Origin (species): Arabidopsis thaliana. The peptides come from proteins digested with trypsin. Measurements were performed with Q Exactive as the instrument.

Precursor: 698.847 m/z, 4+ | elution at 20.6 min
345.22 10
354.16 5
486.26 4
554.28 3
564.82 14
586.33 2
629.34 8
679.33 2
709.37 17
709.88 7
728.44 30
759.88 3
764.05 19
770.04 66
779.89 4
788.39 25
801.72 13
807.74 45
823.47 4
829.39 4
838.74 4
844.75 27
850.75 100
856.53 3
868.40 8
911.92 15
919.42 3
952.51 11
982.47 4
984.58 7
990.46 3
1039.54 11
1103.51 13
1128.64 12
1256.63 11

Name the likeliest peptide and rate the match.
EIEISRLESC(cam)GTC(cam)EGSGAKPGTKPTK (secure)

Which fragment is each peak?
| m/z | ion |
|---|---|
| 728.44 | y7 |
| 856.53 | y8 |
| 984.58 | y10 |
| 1128.64 | y12 |
| 564.82 | y12^2+ |
| 629.34 | y13^2+ |
| 709.37 | y14^2+ |
| 759.88 | y15^2+ |
| 788.39 | y16^2+ |
| 868.40 | y17^2+ |
| 911.92 | y18^2+ |
| 770.04 | y22^3+ |
| 807.74 | y23^3+ |
| 850.75 | y24^3+ |
| 779.89 | y16-NH3^2+ |
| 354.16 | b3-H2O |
| 554.28 | b5-H2O |
| 823.47 | b7-H2O |
| 952.51 | b8-H2O |
| 1039.54 | b9-H2O |
| 679.33 | b12-H2O^2+ |

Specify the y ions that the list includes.
y7, y8, y10, y12, y13, y14, y15, y16, y17, y18, y22, y23 and y24.

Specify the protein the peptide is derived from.
Chaperone protein dnaJ A6, chloroplastic (DJA6, Q9SJZ7), residues 215 to 240 (shared; other genes: 1).

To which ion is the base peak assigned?
The signal at m/z 850.75 is annotated y24^3+: the last 24 residues (EISRLESCGTCEGSGAKPGTKPTK), charge 3+.